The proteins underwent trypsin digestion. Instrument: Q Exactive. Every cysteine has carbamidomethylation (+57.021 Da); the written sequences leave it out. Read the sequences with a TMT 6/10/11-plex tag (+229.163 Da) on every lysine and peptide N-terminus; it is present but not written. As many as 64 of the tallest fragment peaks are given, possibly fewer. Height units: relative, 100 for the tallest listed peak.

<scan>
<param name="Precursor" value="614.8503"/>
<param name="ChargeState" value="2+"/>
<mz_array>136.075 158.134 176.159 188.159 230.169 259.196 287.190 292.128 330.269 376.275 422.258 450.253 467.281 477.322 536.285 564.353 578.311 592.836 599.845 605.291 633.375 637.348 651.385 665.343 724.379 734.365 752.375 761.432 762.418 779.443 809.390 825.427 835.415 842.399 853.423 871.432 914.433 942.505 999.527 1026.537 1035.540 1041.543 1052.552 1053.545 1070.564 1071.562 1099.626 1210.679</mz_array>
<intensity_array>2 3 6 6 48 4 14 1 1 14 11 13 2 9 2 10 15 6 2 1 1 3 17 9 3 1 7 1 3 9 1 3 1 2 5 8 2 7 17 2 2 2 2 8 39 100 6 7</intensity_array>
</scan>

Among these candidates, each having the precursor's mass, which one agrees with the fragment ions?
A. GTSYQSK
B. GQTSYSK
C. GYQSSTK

Result: C, GYQSSTK. Counting the matched b and y ions gives 4 for A, 4 for B and 12 for C.

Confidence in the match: 99%
Fragment assignments:
imm. Y 136.075
tag ion 230.169
a(1) 259.196
b(1) 287.190
y(1) 376.275
a(2) 422.258
b(2) 450.253
y(2) 477.322
y(3) 564.353
b(3) 578.311
y(4)-H2O 633.375
a(4) 637.348
y(4) 651.385
b(4) 665.343
a(5) 724.379
b(5)-H2O 734.365
b(5) 752.375
y(5)-H2O 761.432
y(5)-NH3 762.418
y(5) 779.443
a(6) 825.427
b(6)-H2O 835.415
b(6) 853.423
y(6) 942.505